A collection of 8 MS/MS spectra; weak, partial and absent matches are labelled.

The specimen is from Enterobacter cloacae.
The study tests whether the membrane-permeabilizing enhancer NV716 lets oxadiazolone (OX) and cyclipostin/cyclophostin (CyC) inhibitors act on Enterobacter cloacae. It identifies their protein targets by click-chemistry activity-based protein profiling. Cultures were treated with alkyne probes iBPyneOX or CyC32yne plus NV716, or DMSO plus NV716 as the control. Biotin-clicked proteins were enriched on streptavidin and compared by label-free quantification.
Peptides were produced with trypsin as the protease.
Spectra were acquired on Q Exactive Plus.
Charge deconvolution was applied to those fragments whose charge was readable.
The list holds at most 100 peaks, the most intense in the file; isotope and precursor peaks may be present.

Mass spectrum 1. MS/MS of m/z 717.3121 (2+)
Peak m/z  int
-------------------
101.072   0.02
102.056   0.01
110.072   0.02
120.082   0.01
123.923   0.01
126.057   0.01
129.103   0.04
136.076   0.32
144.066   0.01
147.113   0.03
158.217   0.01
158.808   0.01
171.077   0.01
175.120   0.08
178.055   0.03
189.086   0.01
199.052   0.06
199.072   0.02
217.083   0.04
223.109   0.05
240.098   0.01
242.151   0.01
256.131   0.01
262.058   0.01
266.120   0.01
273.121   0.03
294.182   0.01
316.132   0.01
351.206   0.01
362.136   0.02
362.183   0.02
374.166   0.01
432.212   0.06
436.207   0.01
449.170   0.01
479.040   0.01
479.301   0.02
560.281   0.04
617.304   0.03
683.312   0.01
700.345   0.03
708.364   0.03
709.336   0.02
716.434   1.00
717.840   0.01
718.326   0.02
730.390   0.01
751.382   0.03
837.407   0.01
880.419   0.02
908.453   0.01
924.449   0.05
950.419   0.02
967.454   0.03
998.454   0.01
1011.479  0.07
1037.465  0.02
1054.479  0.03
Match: ESYSSENDK[Carbamyl]GFK [low]
Fragment matches:
147.113 y1
294.182 y2
351.206 y3
751.382 y6
880.419 y7
967.454 y8
1054.479 y9
217.083 b2
129.103 y1-18
950.419 y8-17
1037.465 y9-17
199.072 b2-18
362.136 b3-18
449.170 b4-18
102.056 a1
189.086 a2
120.082 F immonium
136.076 Y immonium

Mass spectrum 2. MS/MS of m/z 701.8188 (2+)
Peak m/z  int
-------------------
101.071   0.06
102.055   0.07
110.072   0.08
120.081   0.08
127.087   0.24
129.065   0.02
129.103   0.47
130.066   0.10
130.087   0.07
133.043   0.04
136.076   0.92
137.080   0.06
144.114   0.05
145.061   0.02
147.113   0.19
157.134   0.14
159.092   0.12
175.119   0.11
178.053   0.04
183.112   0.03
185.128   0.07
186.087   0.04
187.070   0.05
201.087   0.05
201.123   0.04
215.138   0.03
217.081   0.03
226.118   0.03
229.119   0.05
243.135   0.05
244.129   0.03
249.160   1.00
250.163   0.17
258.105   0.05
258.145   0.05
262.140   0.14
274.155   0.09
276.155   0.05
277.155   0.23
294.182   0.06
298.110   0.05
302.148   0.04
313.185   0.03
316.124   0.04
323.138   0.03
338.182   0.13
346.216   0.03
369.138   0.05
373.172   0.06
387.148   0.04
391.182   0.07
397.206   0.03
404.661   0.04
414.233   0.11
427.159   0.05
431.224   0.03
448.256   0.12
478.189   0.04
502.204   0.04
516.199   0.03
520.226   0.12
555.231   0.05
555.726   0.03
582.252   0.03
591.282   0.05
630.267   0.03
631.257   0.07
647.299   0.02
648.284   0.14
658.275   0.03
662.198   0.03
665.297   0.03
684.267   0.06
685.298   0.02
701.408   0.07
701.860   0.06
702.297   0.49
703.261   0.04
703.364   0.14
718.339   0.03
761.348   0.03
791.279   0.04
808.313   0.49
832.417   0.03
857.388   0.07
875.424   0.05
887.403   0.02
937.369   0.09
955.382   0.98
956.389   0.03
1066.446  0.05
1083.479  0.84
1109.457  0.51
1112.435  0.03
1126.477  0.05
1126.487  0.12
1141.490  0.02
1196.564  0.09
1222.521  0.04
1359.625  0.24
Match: YIK[Carbamyl]FC[Carbamidomethyl]QEEDK [high]
Modified residues: carbamylation on K3 and carbamidomethylation on C5
Mass error: -0.3 ppm
Explained intensity: 57%
Fragment matches:
147.113 y1
262.140 y2
391.182 y3
520.226 y4
648.284 y5
808.313 y6
404.661 y6(2+)
955.382 y7
1126.487 y8
277.155 b2
448.256 b3
1141.490 b8
129.103 y1-18
130.087 y1-17
244.129 y2-18
373.172 y3-18
630.267 y5-18
631.257 y5-17
791.279 y6-17
937.369 y7-18
1109.457 y8-17
555.231 y8-17(2+)
431.224 b3-17
249.160 a2
369.138 int(QEE-18)
387.148 int(QEE)
101.071 Q immonium
102.055 E immonium
120.081 F immonium
133.043 C(cam) immonium
136.076 Y immonium
137.080 Y immonium isotope
250.163 a2 isotope
956.389 y7 isotope

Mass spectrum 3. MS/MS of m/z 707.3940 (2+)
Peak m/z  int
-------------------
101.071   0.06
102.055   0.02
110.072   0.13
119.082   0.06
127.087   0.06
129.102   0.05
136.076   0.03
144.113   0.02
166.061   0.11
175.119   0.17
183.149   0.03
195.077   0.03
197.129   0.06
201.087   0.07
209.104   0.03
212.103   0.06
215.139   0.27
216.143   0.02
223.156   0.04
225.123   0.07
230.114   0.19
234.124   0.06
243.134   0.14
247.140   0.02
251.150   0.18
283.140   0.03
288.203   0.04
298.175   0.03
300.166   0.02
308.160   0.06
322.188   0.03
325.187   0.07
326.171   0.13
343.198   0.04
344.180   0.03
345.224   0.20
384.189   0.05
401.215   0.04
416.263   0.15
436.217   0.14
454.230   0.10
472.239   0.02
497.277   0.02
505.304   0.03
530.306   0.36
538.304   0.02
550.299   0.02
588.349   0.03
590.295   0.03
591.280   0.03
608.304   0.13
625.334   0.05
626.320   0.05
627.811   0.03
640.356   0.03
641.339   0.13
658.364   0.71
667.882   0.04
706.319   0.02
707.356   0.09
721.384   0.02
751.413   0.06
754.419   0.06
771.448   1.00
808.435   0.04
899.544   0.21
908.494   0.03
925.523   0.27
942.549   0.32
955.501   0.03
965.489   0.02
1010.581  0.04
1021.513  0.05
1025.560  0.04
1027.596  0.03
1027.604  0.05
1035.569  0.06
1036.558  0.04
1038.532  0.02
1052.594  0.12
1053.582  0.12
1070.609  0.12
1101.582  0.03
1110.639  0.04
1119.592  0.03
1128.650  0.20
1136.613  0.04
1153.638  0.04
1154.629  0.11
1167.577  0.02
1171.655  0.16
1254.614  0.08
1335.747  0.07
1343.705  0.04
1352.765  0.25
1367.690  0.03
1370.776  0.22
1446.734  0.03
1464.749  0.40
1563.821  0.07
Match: ELTQK[Carbamyl]LQNAGIR [high]
Modified residues: carbamylation on K5
Mass error: -0.1 ppm
Explained intensity: 56%
Fragment matches:
175.119 y1
288.203 y2
345.224 y3
416.263 y4
530.306 y5
658.364 y6
771.448 y7
942.549 y8
1070.609 y9
1171.655 y10
243.134 b2
344.180 b3
472.239 b4
641.339 y6-17
754.419 y7-17
925.523 y8-17
1053.582 y9-17
1153.638 y10-18
1154.629 y10-17
225.123 b2-18
326.171 b3-18
454.230 b4-18
625.334 b5-18
626.320 b5-17
102.055 a1
215.139 a2
212.103 int(TQ-18)
230.114 int(TQ)
300.166 int(QK[Carbamyl])
325.187 int(LTQ-18)
343.198 int(LTQ)
401.215 int(TQK[Carbamyl])
101.071 Q immonium
216.143 a2 isotope

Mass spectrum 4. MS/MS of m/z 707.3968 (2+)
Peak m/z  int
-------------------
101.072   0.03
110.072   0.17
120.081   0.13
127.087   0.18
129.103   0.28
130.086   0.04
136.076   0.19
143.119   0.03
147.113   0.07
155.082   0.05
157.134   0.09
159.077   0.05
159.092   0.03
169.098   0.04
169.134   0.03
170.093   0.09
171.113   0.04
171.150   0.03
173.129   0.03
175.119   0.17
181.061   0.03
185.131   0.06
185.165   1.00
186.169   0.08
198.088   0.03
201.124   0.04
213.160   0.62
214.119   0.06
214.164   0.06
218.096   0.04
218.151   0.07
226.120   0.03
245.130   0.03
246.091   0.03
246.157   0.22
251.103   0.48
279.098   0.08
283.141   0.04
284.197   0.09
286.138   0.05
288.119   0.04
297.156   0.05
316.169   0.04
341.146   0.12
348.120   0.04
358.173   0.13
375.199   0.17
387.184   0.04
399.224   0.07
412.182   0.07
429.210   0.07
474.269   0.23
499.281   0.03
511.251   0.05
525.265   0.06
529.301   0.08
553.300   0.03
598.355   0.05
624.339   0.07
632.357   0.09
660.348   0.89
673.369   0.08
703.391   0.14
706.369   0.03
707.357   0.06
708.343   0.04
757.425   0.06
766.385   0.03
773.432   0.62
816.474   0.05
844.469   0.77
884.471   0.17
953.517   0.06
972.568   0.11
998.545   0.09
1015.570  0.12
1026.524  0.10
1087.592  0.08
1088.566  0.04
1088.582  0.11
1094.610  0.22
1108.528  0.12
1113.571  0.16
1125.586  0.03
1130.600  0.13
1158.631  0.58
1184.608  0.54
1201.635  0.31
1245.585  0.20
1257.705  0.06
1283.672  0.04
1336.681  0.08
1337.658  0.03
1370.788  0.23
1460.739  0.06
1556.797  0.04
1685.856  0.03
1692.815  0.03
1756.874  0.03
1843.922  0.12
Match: IVADK[Carbamyl]AIWVEAR [high]
Modified residues: carbamylation on K5
Mass error: +1.0 ppm
Explained intensity: 53%
Fragment matches:
175.119 y1
246.157 y2
375.199 y3
474.269 y4
660.348 y5
773.432 y6
844.469 y7
1015.570 y8
1130.600 y9
1201.635 y10
213.160 b2
284.197 b3
399.224 b4
358.173 y3-17
998.545 y8-17
499.281 y8-18(2+)
1113.571 y9-17
1184.608 y10-17
1283.672 y11-17
553.300 b5-17
624.339 b6-17
185.165 a2
143.119 int(VA-28)
157.134 int(AI-28)
171.113 int(VA)
185.131 int(AI)
286.138 int(VAD)
429.210 int(ADK[Carbamyl]A)
159.092 W immonium
186.169 a2 isotope
214.164 b2 isotope

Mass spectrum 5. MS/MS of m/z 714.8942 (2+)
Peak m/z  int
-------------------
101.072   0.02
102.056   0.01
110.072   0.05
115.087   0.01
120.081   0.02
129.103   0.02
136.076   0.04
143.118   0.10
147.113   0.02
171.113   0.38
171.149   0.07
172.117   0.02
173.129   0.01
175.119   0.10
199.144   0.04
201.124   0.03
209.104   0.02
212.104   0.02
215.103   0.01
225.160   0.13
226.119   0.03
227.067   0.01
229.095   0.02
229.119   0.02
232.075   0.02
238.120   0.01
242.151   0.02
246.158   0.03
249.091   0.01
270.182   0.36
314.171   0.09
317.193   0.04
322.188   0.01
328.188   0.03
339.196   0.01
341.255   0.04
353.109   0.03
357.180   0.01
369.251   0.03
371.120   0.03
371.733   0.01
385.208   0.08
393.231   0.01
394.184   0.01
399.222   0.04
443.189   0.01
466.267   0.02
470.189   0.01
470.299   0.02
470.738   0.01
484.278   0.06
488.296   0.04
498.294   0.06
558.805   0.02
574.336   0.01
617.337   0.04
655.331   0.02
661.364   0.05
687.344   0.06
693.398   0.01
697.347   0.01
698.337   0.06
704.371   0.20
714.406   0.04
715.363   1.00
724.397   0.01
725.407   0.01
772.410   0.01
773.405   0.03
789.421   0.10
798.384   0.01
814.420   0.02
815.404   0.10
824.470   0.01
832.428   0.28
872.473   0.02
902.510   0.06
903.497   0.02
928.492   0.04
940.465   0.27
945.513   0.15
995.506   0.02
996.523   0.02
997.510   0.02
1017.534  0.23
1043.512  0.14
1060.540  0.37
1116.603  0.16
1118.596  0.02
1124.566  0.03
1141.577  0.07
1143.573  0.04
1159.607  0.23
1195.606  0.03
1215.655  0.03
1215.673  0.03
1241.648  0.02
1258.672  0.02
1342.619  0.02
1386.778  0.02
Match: no confident match

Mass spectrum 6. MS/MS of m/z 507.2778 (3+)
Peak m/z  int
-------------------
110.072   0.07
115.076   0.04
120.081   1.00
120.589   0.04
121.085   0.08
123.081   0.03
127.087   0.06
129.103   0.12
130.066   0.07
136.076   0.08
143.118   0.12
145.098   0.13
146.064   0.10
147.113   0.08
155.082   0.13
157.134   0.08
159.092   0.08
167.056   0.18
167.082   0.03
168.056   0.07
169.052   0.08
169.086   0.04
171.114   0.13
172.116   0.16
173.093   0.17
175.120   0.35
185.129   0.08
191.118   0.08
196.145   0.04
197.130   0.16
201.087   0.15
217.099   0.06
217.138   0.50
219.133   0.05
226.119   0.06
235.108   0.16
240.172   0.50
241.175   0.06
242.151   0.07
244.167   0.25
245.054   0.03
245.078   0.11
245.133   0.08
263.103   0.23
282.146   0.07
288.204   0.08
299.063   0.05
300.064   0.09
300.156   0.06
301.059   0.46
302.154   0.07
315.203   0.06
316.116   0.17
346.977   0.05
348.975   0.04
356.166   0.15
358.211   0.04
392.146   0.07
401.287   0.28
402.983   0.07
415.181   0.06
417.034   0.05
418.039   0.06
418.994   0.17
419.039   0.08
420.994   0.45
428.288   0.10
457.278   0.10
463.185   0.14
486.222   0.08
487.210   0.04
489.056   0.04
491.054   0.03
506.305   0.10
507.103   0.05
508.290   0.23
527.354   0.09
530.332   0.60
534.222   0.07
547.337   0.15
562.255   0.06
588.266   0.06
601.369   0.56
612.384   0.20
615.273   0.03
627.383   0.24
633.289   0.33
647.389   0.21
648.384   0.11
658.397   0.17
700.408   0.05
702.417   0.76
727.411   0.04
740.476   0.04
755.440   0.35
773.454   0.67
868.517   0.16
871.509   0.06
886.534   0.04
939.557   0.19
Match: FDEAVAIATAELLR with an M+1 precursor [very high]
Modified residues: none
Explained intensity: 50%
Fragment matches:
175.120 y1
288.204 y2
401.287 y3
530.332 y4
601.369 y5
702.417 y6
773.454 y7
886.534 y8
263.103 b2
392.146 b3
463.185 b4
562.255 b5
633.289 b6
755.440 y7-18
939.557 y9-18
615.273 b6-18
235.108 a2
143.118 int(AV-28)
145.098 int(AT-28)
155.082 int(AT-18)
157.134 int(AI-28)
171.114 int(AV)
173.093 int(AT)
185.129 int(AI)
201.087 int(EA)
242.151 int(AVA)
245.078 int(DE)
282.146 int(EAV-18)
300.156 int(EAV)
316.116 int(DEA)
415.181 int(DEAV)
120.081 F immonium
121.085 F immonium isotope

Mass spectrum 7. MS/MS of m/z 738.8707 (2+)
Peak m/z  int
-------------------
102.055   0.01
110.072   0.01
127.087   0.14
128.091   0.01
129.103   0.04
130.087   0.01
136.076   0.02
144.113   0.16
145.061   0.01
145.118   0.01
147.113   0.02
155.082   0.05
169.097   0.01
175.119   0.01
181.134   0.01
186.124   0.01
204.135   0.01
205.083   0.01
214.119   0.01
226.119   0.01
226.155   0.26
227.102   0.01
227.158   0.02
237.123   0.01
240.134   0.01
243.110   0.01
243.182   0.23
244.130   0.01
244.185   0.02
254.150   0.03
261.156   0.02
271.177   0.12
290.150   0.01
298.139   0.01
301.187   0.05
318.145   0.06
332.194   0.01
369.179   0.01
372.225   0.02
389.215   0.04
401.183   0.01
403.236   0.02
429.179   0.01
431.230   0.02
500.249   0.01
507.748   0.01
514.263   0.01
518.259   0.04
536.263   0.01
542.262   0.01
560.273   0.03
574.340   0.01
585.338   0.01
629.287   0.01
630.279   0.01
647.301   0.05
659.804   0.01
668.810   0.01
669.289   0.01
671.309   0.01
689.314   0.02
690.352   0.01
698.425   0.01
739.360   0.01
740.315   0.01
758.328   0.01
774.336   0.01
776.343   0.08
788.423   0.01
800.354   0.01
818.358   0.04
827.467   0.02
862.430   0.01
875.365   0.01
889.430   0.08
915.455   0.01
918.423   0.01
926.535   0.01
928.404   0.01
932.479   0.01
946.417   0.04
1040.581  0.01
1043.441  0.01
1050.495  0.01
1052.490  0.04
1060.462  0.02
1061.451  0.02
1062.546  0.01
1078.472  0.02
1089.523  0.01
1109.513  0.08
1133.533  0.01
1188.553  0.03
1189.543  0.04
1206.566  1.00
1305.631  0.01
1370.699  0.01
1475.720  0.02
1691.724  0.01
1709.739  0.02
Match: K[Carbamyl]VPGYLEEEGANK [moderate]; alternatively [Carbamyl]-KVPGYLEEEGANK [very low]
Fragment matches (top candidate):
147.113 y1
261.156 y2
332.194 y3
389.215 y4
518.259 y5
647.301 y6
776.343 y7
889.430 y8
1052.490 y9
1109.513 y10
1206.566 y11
1305.631 y12
271.177 b2
129.103 y1-18
130.087 y1-17
244.130 y2-17
500.249 y5-18
629.287 y6-18
630.279 y6-17
758.328 y7-18
1188.553 y11-18
1189.543 y11-17
254.150 b2-17
144.113 a1
243.182 a2
127.087 int(PG-28)
155.082 int(PG)
243.110 int(GAN)
318.145 int(PGY)
431.230 int(PGYL)
560.273 int(PGYLE)
689.314 int(PGYLEE)
102.055 E immonium
136.076 Y immonium
128.091 int(PG-28) isotope
145.118 a1 isotope
244.185 a2 isotope

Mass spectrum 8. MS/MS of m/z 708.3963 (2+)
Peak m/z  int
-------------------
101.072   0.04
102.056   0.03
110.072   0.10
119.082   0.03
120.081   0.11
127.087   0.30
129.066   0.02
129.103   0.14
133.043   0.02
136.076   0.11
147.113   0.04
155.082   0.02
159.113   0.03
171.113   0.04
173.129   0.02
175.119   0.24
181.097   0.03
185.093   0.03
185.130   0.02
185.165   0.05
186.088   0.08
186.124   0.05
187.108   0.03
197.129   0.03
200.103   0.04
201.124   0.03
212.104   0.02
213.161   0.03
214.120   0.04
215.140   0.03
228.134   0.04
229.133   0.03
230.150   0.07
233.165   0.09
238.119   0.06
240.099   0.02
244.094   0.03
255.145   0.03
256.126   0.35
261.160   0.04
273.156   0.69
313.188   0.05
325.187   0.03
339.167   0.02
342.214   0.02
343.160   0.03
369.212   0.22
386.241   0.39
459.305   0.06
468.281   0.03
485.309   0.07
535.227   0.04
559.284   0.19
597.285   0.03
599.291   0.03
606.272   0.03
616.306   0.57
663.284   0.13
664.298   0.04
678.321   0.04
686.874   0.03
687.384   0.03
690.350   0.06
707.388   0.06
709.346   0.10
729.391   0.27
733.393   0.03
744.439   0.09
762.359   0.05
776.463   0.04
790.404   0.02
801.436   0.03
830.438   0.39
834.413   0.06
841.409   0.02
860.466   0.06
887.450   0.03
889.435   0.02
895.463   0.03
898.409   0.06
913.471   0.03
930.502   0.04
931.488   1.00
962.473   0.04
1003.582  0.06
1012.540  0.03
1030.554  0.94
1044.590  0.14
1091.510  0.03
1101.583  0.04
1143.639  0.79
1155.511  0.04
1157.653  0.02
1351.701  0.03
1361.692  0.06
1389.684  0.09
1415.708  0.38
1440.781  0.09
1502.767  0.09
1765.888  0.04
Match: TK[Carbamyl]IVTTLGPATDR [high]
Modified residues: carbamylation on K2
Mass error: +0.0 ppm
Explained intensity: 63%
Fragment matches:
175.119 y1
559.284 y5
616.306 y6
729.391 y7
830.438 y8
931.488 y9
1030.554 y10
1143.639 y11
273.156 b2
386.241 b3
485.309 b4
913.471 y9-18
1012.540 y10-18
255.145 b2-18
256.126 b2-17
369.212 b3-17
468.281 b4-17
127.087 int(GP-28)
155.082 int(GP)
171.113 int(LG)
173.129 int(VT-28)
185.165 int(IV-28)
197.129 int(TL-18)
201.124 int(VT)
213.161 int(IV)
215.140 int(TL)